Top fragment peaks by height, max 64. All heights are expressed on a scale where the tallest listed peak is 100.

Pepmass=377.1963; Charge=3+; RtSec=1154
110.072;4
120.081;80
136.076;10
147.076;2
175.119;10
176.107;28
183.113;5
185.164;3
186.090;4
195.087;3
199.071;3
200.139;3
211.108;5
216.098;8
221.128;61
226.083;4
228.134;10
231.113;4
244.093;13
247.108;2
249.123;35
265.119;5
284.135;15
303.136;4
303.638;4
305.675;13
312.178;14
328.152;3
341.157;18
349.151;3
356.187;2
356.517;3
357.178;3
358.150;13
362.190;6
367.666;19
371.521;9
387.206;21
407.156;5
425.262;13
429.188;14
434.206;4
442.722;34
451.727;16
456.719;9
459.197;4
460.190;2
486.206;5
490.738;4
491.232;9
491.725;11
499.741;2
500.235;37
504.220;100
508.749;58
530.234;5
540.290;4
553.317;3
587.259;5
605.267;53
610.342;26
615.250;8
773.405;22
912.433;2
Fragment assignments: {"175.119": "y1", "312.178": "y2", "425.262": "y3", "553.317": "y4", "610.342": "y5", "305.675": "y5++", "773.405": "y6", "387.206": "y6++", "451.727": "y7++", "508.749": "y8++", "228.134": "b2", "357.178": "b3", "442.722": "y7-H2O++", "499.741": "y8-H2O++", "500.235": "y8-NH3++", "211.108": "b2-NH3", "200.139": "a2", "371.521": "prec-NH3+++", "349.151": "internal-YGQ", "407.156": "internal-NEY", "110.072": "imm(H)", "136.076": "imm(Y)"}
Proposed sequence: INEYGQIHR, 99%
Modified residues: none
Mass error: -0.5 ppm
Bond coverage: 8 of 8

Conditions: Sample conditions: run type: standard. Peptide fragmentation: HCD. Material: synthetic peptides.